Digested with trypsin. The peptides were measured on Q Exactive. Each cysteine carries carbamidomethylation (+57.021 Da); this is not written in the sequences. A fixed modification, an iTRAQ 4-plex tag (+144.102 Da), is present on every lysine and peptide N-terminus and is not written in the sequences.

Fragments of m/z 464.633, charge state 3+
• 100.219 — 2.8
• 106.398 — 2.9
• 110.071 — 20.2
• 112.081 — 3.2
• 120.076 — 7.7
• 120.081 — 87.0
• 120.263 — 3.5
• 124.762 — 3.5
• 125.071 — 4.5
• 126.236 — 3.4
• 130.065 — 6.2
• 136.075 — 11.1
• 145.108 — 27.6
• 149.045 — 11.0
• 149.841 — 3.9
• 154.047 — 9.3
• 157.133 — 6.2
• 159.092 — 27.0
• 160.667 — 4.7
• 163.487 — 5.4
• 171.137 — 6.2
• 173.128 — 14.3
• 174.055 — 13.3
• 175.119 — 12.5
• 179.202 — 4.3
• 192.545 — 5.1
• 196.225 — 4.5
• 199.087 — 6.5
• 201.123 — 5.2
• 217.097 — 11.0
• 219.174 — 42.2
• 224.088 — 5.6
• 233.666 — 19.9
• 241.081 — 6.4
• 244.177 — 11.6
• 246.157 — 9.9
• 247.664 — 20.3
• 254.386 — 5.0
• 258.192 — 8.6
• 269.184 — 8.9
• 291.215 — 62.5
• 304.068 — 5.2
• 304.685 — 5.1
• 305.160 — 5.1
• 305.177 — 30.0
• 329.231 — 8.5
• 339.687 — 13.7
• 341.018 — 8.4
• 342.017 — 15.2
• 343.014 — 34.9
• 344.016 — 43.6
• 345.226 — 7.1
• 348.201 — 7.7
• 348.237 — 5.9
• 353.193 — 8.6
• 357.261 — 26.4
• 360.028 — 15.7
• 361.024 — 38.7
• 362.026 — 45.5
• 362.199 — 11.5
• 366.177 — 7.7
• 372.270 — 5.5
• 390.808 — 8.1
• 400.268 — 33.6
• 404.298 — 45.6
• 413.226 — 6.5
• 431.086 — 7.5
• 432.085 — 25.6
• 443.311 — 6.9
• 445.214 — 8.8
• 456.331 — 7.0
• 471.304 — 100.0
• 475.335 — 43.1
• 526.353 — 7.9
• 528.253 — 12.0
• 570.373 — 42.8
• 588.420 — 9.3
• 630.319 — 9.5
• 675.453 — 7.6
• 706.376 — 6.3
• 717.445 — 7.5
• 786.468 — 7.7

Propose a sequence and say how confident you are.
LAAAVFSLAIK
Conf.: 99%

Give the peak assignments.
120.081 imm F; 145.108 whole tag; 258.192 b1; 291.215 y1; 329.231 b2; 372.270 a3; 400.268 b3; 404.298 y2; 443.311 a4; 471.304 b4; 475.335 y3; 570.373 b5; 588.420 y4; 675.453 y5; 717.445 b6; 786.468 b7-H2O

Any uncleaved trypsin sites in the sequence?
Missed sites: 0.